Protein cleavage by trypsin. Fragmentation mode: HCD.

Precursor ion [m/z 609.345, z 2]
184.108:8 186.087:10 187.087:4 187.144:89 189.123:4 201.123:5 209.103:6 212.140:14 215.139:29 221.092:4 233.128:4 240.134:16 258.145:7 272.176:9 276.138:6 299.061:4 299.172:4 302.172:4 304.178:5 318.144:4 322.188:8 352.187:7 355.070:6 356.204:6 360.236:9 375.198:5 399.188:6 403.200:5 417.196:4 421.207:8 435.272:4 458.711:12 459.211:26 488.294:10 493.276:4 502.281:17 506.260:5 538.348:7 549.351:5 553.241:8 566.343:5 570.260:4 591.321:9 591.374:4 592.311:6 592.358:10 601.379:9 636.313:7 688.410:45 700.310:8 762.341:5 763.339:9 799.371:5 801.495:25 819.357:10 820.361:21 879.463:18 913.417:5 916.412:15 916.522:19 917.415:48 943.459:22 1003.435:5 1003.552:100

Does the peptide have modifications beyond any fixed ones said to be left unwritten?
Negative.

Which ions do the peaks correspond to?
186.087 → int(QG)
187.144 → a2
201.123 → int(LS)
215.139 → b2
299.172 → int(LQG)
302.172 → b3
360.236 → y3
399.188 → b4-H2O
417.196 → b4
488.294 → y4
493.276 → y9-H2O^2+
502.281 → y9^2+
601.379 → y5
688.410 → y6
801.495 → y7
916.522 → y8
1003.552 → y9

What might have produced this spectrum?
TLSDISLQGKR (confident, 99%)
Another precursor seems to contribute: LWPGSANDAER, 2+, precursor 608.29. Ions: y3 375.198, y7 762.341, y8 819.357, y9 916.412